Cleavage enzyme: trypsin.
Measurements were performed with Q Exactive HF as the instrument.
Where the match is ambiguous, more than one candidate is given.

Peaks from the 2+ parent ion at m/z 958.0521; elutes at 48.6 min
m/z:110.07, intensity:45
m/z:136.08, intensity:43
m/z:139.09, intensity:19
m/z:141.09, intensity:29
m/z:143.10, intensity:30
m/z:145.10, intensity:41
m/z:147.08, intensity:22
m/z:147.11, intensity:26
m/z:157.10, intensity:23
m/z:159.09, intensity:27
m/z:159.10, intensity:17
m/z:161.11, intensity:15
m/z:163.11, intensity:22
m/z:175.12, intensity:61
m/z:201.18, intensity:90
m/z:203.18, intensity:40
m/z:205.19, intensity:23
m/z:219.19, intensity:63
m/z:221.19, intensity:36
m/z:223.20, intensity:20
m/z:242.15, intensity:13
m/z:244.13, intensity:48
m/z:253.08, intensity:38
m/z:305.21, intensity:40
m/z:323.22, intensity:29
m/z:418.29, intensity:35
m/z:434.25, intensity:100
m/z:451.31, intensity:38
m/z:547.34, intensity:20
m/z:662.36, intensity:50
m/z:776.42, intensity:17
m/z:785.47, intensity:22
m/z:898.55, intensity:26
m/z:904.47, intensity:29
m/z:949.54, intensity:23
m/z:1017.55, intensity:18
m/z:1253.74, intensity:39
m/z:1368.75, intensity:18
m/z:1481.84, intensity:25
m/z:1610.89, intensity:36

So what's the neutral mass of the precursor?
1914.090 Da, from (m/z − 1.00728) × 2.

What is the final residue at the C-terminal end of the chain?
Arginine (R).

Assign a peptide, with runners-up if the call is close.
1. [iTRAQ8plex]-ELDNQIIQLQQLR (confidence 0.99)

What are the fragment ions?
y1 = 175.12 | b1 = 434.25 | b2 = 547.34 | b3 = 662.36 | b4 = 776.42 | y6 = 785.47 | y7 = 898.55 | b5 = 904.47 | precursor-NH3^2 = 949.54 | b6 = 1017.55 | y10 = 1253.74 | y11 = 1368.75 | y12 = 1481.84 | b11-NH3 = 1610.89